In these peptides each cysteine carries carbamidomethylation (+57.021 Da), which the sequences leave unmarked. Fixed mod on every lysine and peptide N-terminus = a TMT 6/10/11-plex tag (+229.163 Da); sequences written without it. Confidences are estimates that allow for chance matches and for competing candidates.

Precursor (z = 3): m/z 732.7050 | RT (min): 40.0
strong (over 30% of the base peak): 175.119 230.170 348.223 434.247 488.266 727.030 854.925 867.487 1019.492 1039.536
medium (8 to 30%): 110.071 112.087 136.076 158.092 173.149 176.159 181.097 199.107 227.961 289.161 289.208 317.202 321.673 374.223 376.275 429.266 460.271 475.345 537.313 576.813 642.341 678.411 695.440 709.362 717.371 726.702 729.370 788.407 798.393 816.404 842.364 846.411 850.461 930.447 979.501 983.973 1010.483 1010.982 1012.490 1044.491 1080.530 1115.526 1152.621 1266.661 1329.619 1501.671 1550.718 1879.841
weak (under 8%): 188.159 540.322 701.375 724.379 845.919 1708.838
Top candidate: SGNPGSSNNLGDGDKYR
How sure: 99%
Other contenders: nothing close
Mods: only the fixed ones
Formula: C85[13C]8H148N26[15N]2O33
Calculated monoisotopic mass: 2195.0973 Da
Precursor mass error: -1.9 ppm
Matched intensity: 72%
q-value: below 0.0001
Species: Drosophila melanogaster
Neutral mass: 2195.093 Da
Peak labels: {"y1": 175.119, "y3": 695.440, "y3²⁺": 348.223, "y5": 867.487, "y5²⁺": 434.247, "y7": 1039.536, "y8": 1152.621, "y8²⁺": 576.813, "y9": 1266.661, "y14": 1708.838, "y14²⁺": 854.925, "b1": 317.202, "b2": 374.223, "b3": 488.266, "b5": 642.341, "b6": 729.370, "b7": 816.404, "b8": 930.447, "b9": 1044.491, "b12": 1329.619, "b14": 1501.671, "y1-NH3": 158.092, "y3-NH3": 678.411, "y5-NH3": 850.461, "y14-H2O²⁺": 845.919, "y14-NH3²⁺": 846.411, "b7-H2O": 798.393, "a1": 289.208, "a3": 460.271, "a6": 701.375, "a7": 788.407, "precursor-H2O³⁺": 726.702, "precursor-NH3³⁺": 727.030, "Imm-R-NH3": 112.087, "Imm-Y": 136.076, "cleaved tag": 230.170}

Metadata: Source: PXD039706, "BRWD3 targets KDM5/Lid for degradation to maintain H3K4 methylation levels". Organism: Drosophila melanogaster. Recorded for this sample: material: embryos; time: 18-24 h after egg laying; extract: anti-HA immunoprecipitation; mixed conditions: BRWD3-HA IP and Oregon-R control IP, 3 replicates each. Digestion enzyme: trypsin. Note that the data were acquired on Orbitrap Fusion with HCD fragmentation.